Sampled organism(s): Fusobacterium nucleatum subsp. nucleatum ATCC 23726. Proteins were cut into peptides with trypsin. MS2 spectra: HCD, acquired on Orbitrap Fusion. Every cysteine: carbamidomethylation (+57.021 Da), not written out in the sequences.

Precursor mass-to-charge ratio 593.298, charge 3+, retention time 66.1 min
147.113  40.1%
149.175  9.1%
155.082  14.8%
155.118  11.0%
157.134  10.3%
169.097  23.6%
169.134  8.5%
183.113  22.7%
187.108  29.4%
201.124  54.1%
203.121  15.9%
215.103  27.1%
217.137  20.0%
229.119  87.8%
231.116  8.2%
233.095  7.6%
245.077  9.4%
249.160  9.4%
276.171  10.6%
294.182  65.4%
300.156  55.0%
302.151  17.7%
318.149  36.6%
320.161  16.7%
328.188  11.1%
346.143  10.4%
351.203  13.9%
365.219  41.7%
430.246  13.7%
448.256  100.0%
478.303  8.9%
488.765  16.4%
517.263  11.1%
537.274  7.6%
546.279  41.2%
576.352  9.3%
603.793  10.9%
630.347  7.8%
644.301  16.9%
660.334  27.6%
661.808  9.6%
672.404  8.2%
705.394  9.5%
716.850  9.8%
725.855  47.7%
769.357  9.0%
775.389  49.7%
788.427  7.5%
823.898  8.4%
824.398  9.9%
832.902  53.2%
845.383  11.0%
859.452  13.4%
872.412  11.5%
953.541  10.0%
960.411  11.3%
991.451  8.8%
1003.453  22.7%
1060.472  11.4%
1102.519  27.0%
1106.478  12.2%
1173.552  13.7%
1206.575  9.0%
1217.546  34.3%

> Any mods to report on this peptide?
No modifications to list.

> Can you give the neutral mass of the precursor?
1776.872 Da; that is (m/z − 1.00728) times 3.

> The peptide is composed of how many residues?
15 residues in total.

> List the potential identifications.
IDVMLDDRDEKPGFK
ID confidence: 0.99

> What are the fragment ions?
147.113 -> y1; 294.182 -> y2; 351.203 -> y3; 448.256 -> y4; 576.352 -> y5; 705.394 -> y6; 488.765 -> y8^2; 546.279 -> y9^2; 1206.575 -> y10; 603.793 -> y10^2; 660.334 -> y11^2; 725.855 -> y12^2; 775.389 -> y13^2; 517.263 -> y13^3; 832.902 -> y14^2; 229.119 -> b2; 328.188 -> b3; 276.171 -> y2-H2O; 430.246 -> y4-H2O; 537.274 -> y9-H2O^2; 716.850 -> y12-H2O^2; 823.898 -> y14-H2O^2; 201.124 -> a2; 155.082 -> int PG; 187.108 -> int DV-CO; 203.121 -> int VM-CO; 215.103 -> int DV; 231.116 -> int VM; 245.077 -> int DE; 302.151 -> int PGF; 346.143 -> int DVM; 824.398 -> y14-H2O^2 M+1